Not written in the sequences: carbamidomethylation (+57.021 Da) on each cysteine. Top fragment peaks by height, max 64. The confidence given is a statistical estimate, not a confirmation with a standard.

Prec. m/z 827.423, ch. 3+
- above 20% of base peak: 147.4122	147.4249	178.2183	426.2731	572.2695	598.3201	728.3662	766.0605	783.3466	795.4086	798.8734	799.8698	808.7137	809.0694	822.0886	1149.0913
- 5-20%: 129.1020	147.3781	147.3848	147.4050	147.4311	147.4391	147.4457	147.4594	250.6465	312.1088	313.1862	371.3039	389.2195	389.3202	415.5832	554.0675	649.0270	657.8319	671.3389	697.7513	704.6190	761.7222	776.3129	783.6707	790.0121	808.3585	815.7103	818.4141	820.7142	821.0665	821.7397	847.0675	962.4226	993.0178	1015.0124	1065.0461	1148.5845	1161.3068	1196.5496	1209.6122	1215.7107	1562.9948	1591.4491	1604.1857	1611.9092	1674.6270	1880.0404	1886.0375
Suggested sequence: PSPAGSAQTSPELEHRVSLFNQK
Estimated probability: 60%
Fragment annotation: {"y1-H2O": 129.10, "y3": 389.22, "y21(3+)": 766.06, "precursor-NH3(3+)": 821.74, "y21(2+)": 1148.58}

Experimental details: Sample details: run type: standard. The data were collected using HCD fragmentation. No biological sample was used; the peptides were synthesised.